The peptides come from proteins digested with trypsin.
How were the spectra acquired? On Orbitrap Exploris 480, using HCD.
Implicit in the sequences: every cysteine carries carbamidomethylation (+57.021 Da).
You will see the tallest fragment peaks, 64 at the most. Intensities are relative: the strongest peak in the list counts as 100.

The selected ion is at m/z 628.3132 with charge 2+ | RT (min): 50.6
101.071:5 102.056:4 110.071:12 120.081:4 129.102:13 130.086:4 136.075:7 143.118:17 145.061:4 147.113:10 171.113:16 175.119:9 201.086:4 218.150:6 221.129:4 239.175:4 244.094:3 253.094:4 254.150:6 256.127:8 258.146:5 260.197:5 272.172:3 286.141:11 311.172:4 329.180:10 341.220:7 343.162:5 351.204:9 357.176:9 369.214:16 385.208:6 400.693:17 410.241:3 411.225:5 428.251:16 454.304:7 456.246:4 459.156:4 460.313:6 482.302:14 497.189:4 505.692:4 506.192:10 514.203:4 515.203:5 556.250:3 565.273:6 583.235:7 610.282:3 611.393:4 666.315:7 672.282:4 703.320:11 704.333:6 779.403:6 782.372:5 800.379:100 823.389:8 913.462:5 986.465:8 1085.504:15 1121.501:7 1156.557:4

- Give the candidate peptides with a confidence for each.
  VAN(+0.98)GLPPASDDAK (confidence 99%)

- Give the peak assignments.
  147.11 is y1; 218.15 is y2; 703.32 is y7; 800.38 is y8; 400.69 is y8^2; 913.46 is y9; 1085.50 is y11; 1156.56 is y12; 171.11 is b2; 286.14 is b3; 343.16 is b4; 456.25 is b5; 129.10 is y1-H2O; 130.09 is y1-NH3; 782.37 is y8-H2O; 143.12 is a2; 258.15 is a3; 428.25 is a5; 244.09 is int AN(+0.98)G; 256.13 is int PAS; 357.18 is int AN(+0.98)GL; 583.24 is int PPASDD

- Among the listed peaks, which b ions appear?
  b2, b3, b4 and b5.

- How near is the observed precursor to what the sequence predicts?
  The calculated m/z comes out at 628.3119, for an error of +2.1 ppm.

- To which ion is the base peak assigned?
  Peak m/z 800.379 -> y8: the last 8 residues (PPASDDAK), charge 1+.

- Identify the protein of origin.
  Conserved hypothetical TPR repeat protein (RL0936, Q1MKS1, Rhizobium johnstonii), residues 577 to 589; number of other genes with the same peptide: 7.